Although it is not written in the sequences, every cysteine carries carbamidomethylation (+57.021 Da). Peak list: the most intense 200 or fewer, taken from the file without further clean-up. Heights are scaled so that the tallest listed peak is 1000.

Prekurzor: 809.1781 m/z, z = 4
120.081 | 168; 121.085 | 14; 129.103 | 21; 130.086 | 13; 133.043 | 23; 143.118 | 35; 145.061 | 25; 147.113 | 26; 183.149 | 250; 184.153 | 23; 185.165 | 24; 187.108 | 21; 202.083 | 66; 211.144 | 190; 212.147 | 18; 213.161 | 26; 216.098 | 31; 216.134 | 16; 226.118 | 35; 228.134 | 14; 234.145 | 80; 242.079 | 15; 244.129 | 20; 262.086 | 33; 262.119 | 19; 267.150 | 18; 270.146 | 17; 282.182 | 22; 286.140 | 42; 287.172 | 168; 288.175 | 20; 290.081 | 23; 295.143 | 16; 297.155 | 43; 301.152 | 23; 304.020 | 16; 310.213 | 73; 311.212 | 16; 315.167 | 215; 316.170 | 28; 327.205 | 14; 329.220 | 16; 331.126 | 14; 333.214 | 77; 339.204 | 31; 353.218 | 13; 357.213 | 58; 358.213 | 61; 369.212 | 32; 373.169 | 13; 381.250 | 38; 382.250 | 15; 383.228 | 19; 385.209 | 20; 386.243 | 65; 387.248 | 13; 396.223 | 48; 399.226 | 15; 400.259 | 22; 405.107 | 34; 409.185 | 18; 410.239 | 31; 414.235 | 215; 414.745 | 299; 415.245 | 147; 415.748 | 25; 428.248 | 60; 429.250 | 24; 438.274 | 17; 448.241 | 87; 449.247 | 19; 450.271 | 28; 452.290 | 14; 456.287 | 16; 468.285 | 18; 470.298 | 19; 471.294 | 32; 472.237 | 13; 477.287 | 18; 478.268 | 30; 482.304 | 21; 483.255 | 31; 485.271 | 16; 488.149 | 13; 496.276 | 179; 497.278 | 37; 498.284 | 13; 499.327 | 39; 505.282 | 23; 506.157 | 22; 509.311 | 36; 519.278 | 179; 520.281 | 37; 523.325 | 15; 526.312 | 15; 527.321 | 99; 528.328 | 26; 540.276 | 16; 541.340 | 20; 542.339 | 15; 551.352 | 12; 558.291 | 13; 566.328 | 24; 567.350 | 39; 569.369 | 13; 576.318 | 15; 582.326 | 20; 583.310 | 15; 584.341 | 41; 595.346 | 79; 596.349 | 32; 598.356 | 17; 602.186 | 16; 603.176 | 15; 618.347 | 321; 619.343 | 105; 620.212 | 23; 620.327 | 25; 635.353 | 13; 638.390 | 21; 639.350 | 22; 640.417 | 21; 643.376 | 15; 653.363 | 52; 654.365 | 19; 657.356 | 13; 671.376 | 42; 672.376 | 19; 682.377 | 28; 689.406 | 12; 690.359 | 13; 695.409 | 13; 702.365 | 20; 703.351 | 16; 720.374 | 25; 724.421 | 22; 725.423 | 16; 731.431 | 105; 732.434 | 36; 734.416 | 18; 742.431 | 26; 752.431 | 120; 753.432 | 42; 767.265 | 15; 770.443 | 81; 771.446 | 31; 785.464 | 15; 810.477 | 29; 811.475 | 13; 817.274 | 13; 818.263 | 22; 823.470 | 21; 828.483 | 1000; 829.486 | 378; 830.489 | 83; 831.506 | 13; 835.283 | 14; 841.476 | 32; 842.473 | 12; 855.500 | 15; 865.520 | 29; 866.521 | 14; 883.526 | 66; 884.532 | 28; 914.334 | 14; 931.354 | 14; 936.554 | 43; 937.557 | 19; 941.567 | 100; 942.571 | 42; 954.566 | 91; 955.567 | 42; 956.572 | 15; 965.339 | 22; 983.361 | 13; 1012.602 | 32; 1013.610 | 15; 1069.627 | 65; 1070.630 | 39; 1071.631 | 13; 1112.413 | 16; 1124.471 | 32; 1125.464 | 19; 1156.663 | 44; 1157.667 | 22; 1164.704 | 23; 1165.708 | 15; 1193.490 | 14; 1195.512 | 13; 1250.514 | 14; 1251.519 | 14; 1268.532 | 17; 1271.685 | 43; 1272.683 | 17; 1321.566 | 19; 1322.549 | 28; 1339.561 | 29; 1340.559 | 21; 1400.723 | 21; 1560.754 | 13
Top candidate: SGGIVIGSVIAPIFFNTCEDSGALPIVADVSK, 0.99
Modified residues: only the fixed ones | Elemental formula: C145H233N35O46S | Monoisotopic mass: 3232.6690 Da | Precursor mass error: +4.4 ppm | Explained intensity: 80% | From protein: Aconitate hydratase B (acnB, A0AAI8QH17) | Position in protein: 271-302 | Taxon: Helicobacter cinaedi
Fragment ions:
imm. F 120.081
imm. F+i 121.085
y1-H2O 129.103
y1-NH3 130.086
imm. C(cam) 133.043
b2 145.061
y1 147.113
int(PI-CO) 183.149
int(PI-CO)+i 184.153
int(IV-CO) 185.165
int(SV) 187.108
b3 202.083
int(PI) 211.144
int(PI)+i 212.147
int(IV) 213.161
int(NT) 216.098
y2-H2O 216.134
int(GSV-H2O) 226.118
int(GGI) 228.134
y2 234.145
int(GSV) 244.129
int(TC) 262.086
int(FN) 262.119
int(FF-CO) 267.150
int(IAP) 282.182
int(VAD) 286.140
a4 287.172
a4+i 288.175
int(CE) 290.081
int(FF) 295.143
b4-H2O 297.155
int(PIV) 310.213
b4 315.167
b4+i 316.170
int(GGIV) 327.205
int(DSGA) 331.126
y3 333.214
int(GALP) 339.204
y7-H2O^2 357.213
int(PIF) 358.213
int(VIAP) 381.250
int(VIAP)+i 382.250
int(VADV) 385.209
a5 386.243
a5+i 387.248
b5-H2O 396.223
int(IVAD) 399.226
int(CED) 405.107
int(FFN) 409.185
b5 414.235
y8^2 414.745
y8^2+i 415.245
y8^2+2i 415.748
int(APIF) 429.250
y4 448.241
y4+i 449.247
int(PIVAD) 496.276
int(PIVAD)+i 497.278
int(PIVAD)+2i 498.284
a6 499.327
int(PIFF) 505.282
int(TCED) 506.157
b6-H2O 509.311
y5 519.278
y5+i 520.281
y11-H2O^2 526.312
b6 527.321
b6+i 528.328
b7-H2O 566.328
b7 584.341
int(PIVADV) 595.346
int(PIVADV)+i 596.349
y6 618.347
a8 643.376
b8-H2O 653.363
b8-H2O+i 654.365
b8 671.376
b8+i 672.376
int(PIFFNT) 720.374
y7 731.431
y7+i 732.434
b9-H2O 752.431
b9-H2O+i 753.432
b9 770.443
b9+i 771.446
y8 828.483
y8+i 829.486
y8+2i 830.489
b10-H2O 865.520
b10-H2O+i 866.521
b10 883.526
b10+i 884.532
b11-H2O 936.554
b11-H2O+i 937.557
y9 941.567
y9+i 942.571
b11 954.566
b11+i 955.567
b11+2i 956.572
y10 1012.602
y10+i 1013.610
y11 1069.627
y11+i 1070.630
y11+2i 1071.631
y12 1156.663
y12+i 1157.667
b13 1164.704
b13+i 1165.708
y13 1271.685
y13+i 1272.683
y14 1400.723
y15 1560.754

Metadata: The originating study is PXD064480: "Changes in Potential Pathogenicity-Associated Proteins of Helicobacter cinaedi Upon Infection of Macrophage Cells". Biological source: Helicobacter cinaedi CCUG 18818 = ATCC BAA-847. Conditions of this sample: strain: ATCC BAA-847. For digestion, trypsin was used. The mass spectrometer was Q Exactive HF.